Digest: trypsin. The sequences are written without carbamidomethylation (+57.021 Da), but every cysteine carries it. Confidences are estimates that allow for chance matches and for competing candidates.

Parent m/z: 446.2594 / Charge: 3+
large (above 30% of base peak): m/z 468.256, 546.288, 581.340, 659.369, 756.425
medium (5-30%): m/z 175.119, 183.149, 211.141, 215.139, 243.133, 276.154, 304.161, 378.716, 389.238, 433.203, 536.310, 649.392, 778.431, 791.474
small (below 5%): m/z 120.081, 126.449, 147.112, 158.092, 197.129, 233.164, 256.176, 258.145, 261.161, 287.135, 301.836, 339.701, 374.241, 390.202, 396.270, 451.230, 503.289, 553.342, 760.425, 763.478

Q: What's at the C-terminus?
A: R = arginine.

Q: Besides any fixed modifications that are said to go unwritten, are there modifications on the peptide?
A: No, none.

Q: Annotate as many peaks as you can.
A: b2-NH3++ = 120.081, y1-NH3 = 158.092, y1 = 175.119, int(VP) = 197.129, b2 = 256.176, y2-NH3 = 287.135, y2 = 304.161, b6++ = 339.701, y6++ = 378.716, y3 = 433.203, b4-NH3 = 451.230, b4 = 468.256, y4 = 546.288, a5 = 553.342, b5 = 581.340, y5 = 659.369, y6 = 756.425, a7 = 763.478, b7 = 791.474

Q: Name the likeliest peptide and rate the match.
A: RVPDLPLLEER
Assignment confidence: 99%
Further peaks fit a co-eluting peptide: IELFLEK (2+, m/z 446.26): y1 = 147.112, b2 = 243.133, y2 = 276.154, y3 = 389.238, b4 = 503.289, y4 = 536.310, y5 = 649.392, y6 = 778.431